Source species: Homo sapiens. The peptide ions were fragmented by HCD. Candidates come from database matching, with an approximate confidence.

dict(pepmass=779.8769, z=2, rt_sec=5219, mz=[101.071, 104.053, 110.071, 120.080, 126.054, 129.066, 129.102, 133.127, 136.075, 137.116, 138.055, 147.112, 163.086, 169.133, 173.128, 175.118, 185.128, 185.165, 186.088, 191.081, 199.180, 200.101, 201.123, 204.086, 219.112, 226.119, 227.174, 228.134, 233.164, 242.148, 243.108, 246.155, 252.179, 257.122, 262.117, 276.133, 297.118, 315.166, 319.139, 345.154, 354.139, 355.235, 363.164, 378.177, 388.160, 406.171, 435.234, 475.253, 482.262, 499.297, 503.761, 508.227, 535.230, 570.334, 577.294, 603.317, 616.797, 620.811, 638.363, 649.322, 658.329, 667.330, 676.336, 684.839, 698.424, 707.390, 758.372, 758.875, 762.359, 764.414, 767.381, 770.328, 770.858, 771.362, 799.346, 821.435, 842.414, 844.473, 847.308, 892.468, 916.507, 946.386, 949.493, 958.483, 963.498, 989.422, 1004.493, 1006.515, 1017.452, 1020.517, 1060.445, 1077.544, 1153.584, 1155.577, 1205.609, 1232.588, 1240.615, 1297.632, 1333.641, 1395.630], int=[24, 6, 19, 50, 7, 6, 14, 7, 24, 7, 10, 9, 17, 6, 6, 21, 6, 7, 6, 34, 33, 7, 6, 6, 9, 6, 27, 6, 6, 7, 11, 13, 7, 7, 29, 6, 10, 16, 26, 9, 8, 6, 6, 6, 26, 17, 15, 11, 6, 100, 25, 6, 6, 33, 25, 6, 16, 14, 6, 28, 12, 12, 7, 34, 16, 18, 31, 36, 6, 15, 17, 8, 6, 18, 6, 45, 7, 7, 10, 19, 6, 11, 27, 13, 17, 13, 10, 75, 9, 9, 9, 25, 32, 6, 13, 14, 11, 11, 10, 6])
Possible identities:
- (+43.01)-FAGSFGGAGGHAPGVAR - 99%
Chemical formula: C68H99N23O20
Theoretical neutral mass: 1557.7437 Da
Protein's organism: Homo sapiens
What each peak is: y1+ 175.118 | y2+ 246.155 | y5+ 499.297 | y6+ 570.334 | y7+ 707.390 | y8+ 764.414 | y9+ 821.435 | y10+ 892.468 | y11+ 949.493 | y11++ 475.253 | y12+ 1006.515 | y12++ 503.761 | y13+ 1153.584 | y13++ 577.294 | y14+ 1240.615 | y14++ 620.811 | y15+ 1297.632 | y15++ 649.322 | y16++ 684.839 | b1+ 191.081 | b2+ 262.117 | b3+ 319.139 | b4+ 406.171 | b11+ 989.422 | b4-H2O+ 388.160 | b5-H2O+ 535.230 | a1+ 163.086 | a4+ 378.177 | parent-NH3++ 771.362 | int. AG-CO 101.071 | int. AG 129.066 | int. GGA 186.088 | int. APG 226.119 | int. GVA 228.134 | int. GGAG 243.108 | int. AGSF 363.164 | imm. H 110.071 | imm. F 120.080